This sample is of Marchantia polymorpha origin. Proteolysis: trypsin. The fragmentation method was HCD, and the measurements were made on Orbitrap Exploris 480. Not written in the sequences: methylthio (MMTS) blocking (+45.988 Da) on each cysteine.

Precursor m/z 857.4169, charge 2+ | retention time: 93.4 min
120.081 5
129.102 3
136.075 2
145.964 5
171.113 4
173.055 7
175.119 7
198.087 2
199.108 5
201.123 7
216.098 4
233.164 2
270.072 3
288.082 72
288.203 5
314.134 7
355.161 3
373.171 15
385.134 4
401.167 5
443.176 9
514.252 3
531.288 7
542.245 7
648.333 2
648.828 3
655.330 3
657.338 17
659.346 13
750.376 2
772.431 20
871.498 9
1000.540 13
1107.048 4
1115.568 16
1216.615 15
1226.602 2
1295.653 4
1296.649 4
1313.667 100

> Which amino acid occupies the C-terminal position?
R = arginine.

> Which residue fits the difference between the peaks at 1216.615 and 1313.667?
The residue matching the gap of 97.052 is proline (P), residue mass 97.053.

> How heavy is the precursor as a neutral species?
1712.819 Da, which is the difference m/z − 1.00728 multiplied by 2.

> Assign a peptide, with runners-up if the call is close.
N(deam)GDIPTDEVLQNEIR
Assignment confidence: 0.95

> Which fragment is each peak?
y1 175.12; y2 288.20; y4 531.29; y5 659.35; y6 772.43; y7 871.50; y8 1000.54; y9 1115.57; y10 1216.62; y11 1313.67; y11++ 657.34; b2 173.06; b3 288.08; b4 401.17; y11-H2O 1295.65; y11-NH3 1296.65; y11-H2O++ 648.33; y11-NH3++ 648.83; b3-H2O 270.07; a4 373.17; int(PT-CO) 171.11; int(PT) 199.11; int(PTD) 314.13; int(PTDE) 443.18; int(PTDEV) 542.25; int(PTDEVL) 655.33